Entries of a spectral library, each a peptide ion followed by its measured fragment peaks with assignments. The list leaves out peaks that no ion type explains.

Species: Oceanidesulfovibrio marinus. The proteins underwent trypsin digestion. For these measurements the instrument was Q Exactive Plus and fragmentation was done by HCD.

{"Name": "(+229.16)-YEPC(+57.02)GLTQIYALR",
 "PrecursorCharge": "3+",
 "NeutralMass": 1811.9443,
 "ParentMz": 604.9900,
 "data": {"836.381": [100, "b5"], "635.388": [78, "y5"], "230.170": [74, "tag ion"], "522.275": [72, "b2"], "522.306": [69, "y4"], "136.076": [62, "imm(Y)"], "864.494": [61, "y7"], "763.446": [52, "y6"], "175.119": [49, "y1"], "230.113": [32, "internal TQ"], "359.240": [26, "y3"], "779.359": [25, "b4"], "949.465": [22, "b6"], "393.233": [16, "b1"], "746.421": [15, "y6-NH3"], "271.176": [14, "y2-NH3"], "133.043": [14, "imm(C(cam))"], "921.472": [14, "a6"], "288.202": [13, "y2"]}}
Confidence in the match: 99%

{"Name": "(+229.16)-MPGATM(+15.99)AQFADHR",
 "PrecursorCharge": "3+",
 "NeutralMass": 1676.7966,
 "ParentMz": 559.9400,
 "data": {"312.177": [100, "y2"], "645.309": [31, "y5"], "586.321": [31, "b4"], "669.358": [28, "b5-H2O"], "175.119": [26, "y1"], "361.211": [23, "b1"], "687.369": [22, "b5"], "110.071": [21, "imm(H)"], "844.404": [17, "y7"], "498.241": [14, "y4"], "773.368": [13, "y6"], "515.284": [13, "b3"], "120.081": [12, "imm(F)"], "230.170": [12, "tag ion"], "538.605": [8, "precursor-CH4SO+++"], "101.071": [8, "imm(Q)"], "558.327": [7, "a4"], "756.341": [6, "y6-NH3"], "378.674": [6, "y6-NH3++"], "200.103": [6, "internal AQ"], "427.203": [6, "y3"], "834.405": [5, "b6"], "294.166": [4, "y2-H2O"]}}
Confidence in the match: 99%

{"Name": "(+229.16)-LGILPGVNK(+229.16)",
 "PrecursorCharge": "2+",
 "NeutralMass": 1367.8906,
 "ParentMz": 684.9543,
 "data": {"230.170": [100, "tag ion"], "743.460": [68, "y5"], "343.254": [62, "b1"], "626.443": [49, "b4"], "513.359": [42, "b3"], "315.259": [31, "a1"], "376.275": [27, "y1"], "400.275": [18, "b2"], "856.545": [15, "y6"], "490.318": [12, "y2"]}}
Confidence in the match: 99%

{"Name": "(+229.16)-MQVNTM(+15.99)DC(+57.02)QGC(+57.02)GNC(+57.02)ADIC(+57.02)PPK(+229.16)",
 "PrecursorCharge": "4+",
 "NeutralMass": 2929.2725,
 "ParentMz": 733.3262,
 "data": {"570.380": [100, "y3"], "376.275": [57, "y1"], "285.694": [56, "y3++"], "473.328": [48, "y2"], "133.043": [35, "imm(C(cam))"], "730.412": [23, "y4"], "588.337": [19, "b3"], "230.170": [19, "tag ion"], "702.379": [18, "b4"], "365.709": [12, "y4++"], "489.269": [12, "b2"], "347.101": [11, "internal C(+57.02)AD"], "237.168": [11, "y2++"], "803.428": [9, "b5"], "1065.490": [9, "b7"], "950.463": [6, "b6"], "1353.579": [6, "b9"], "332.102": [5, "internal C(+57.02)GN"], "361.210": [5, "b1"]}}
Confidence in the match: 99%

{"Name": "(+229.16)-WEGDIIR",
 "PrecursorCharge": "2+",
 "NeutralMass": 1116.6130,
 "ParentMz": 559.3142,
 "data": {"175.119": [100, "y1"], "230.170": [97, "tag ion"], "717.339": [50, "b4"], "401.286": [43, "y3"], "102.055": [20, "imm(E)"], "830.423": [20, "b5"], "158.092": [14, "y1-NH3"], "573.336": [13, "y5"], "271.175": [8, "y2-NH3"], "943.504": [8, "b6"]}}
Confidence in the match: 95%

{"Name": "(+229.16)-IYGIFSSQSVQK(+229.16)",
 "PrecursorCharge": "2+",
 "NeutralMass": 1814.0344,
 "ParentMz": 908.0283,
 "data": {"230.170": [100, "tag ion"], "343.253": [79, "b1"], "376.274": [41, "y1"], "315.258": [36, "a1"], "504.333": [27, "y2"], "676.422": [24, "b4"], "506.316": [23, "b2"], "1139.624": [21, "y8"], "563.337": [21, "b3"], "1472.790": [18, "y11"], "690.436": [17, "y4"], "823.491": [15, "b5"], "992.559": [13, "y7"], "899.529": [13, "precursor-H2O++ isotope"], "1309.733": [11, "y10"], "905.525": [9, "y6"], "899.019": [9, "precursor-H2O++"], "603.403": [8, "y3"], "648.425": [8, "a4"]}}
Confidence in the match: 99%